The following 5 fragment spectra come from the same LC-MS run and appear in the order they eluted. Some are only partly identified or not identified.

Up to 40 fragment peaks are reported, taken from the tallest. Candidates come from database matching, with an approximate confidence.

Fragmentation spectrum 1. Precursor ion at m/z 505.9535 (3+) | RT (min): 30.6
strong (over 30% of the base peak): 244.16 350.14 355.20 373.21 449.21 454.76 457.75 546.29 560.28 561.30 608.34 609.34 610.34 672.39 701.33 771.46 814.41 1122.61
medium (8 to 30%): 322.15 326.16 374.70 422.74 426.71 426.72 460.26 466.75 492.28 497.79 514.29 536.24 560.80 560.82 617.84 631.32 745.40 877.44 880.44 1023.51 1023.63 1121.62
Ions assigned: 244.16 = y2; 373.21 = y3; 672.39 = y6; 771.46 = y7; 454.76 = y8²⁺; 560.80 = y10²⁺; 608.34 = b5; 745.40 = b6; 422.74 = b7²⁺; 355.20 = y3-H2O; 514.29 = b9-NH3²⁺; 350.14 = int PDH; 449.21 = int PDHV; 560.28 = int PLPDH
Best candidate: (+57.02)-KPLPDHVSIVEPK
Posterior probability: 0.65
Competing matches: K(+57.02)PLPDHVSIVEPK (confidence 0.05)
Positional isomers that this scan does not fully resolve.

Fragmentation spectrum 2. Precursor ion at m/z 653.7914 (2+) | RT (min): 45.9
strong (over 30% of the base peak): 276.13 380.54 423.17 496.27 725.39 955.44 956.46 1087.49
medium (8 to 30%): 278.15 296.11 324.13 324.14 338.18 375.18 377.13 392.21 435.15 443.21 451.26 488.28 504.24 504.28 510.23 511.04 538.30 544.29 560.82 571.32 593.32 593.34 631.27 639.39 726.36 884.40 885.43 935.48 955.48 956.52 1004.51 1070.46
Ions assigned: 338.18 = y2; 451.26 = y3; 884.40 = y6; 955.44 = y7; 423.17 = b3; 324.14 = a2
Best candidate: (+57.02)-YMAC(+57.02)C(+57.02)LLYR
Posterior probability: 0.40

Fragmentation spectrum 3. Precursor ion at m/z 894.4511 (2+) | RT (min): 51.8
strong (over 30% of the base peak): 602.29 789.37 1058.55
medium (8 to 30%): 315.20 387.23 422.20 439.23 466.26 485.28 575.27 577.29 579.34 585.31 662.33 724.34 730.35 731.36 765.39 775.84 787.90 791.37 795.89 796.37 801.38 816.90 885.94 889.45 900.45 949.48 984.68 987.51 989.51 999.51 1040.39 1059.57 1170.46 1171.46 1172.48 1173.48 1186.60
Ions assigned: 315.20 = y3; 577.29 = y5; 789.37 = y7; 987.51 = y9; 1058.55 = y10; 1186.60 = y11; 787.90 = y14²⁺; 439.23 = b4; 602.29 = b5; 730.35 = b6; 801.38 = b7; 900.45 = b8; 999.51 = b9; 422.20 = b4-NH3; 885.94 = p-NH3²⁺
Best candidate: (+57.02)-VGPQYQAVVPDFDPAK
Posterior probability: 0.70

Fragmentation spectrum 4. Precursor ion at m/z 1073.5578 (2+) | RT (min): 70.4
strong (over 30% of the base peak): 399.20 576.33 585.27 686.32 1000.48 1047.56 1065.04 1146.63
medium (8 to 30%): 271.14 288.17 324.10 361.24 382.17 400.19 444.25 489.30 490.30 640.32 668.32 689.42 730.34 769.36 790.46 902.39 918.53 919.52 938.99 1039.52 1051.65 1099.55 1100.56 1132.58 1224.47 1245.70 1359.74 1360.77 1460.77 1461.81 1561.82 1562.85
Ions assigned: 361.24 = y3; 489.30 = y4; 576.33 = y5; 689.42 = y6; 790.46 = y7; 918.53 = y8; 1047.56 = y9; 1146.63 = y10; 1245.70 = y11; 1359.74 = y12; 1460.77 = y13; 1561.82 = y14; 271.14 = b2; 399.20 = b3; 585.27 = b4; 686.32 = b5; 1000.48 = b8; 1099.55 = b9; 382.17 = b3-NH3; 668.32 = b5-H2O; 769.36 = b6-H2O; 1065.04 = p-NH3²⁺; 1100.56 = b9 isotope
Best candidate: (+57.02)-VNQWTTNVVEQTLSQLTK
Posterior probability: 0.75

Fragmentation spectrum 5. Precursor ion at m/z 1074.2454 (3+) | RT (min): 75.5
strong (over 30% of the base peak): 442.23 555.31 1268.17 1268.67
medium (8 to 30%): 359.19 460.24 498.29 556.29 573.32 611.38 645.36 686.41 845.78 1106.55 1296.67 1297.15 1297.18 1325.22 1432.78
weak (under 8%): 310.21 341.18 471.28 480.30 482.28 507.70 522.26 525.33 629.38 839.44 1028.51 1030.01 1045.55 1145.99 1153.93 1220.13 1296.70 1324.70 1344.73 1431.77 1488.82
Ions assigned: 645.36 = y6; 1028.51 = y18²⁺; 1106.55 = y20²⁺; 1268.17 = y23²⁺; 1324.70 = y24²⁺; 1431.77 = y26²⁺; 359.19 = b3; 460.24 = b4; 573.32 = b5; 686.41 = b6; 341.18 = b3-H2O; 442.23 = b4-H2O; 555.31 = b5-H2O; 1268.67 = y23²⁺ isotope
Best candidate: (+57.02)-STLTLIPLLGVHEVVFAFVTDEHAQGTLR
Posterior probability: 0.35

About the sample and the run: The analysed material came from Homo sapiens. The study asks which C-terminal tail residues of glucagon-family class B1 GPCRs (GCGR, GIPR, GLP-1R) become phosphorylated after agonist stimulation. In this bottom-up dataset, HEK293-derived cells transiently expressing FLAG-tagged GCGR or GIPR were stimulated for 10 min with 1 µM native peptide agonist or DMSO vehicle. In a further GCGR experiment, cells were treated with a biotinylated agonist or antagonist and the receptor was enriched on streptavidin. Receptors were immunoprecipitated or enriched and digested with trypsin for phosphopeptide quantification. Sample conditions: strain: FreeStyle 293-F; material: cells; treatment: vehicle (DMSO); time: 10 min. Cleavage enzyme: trypsin.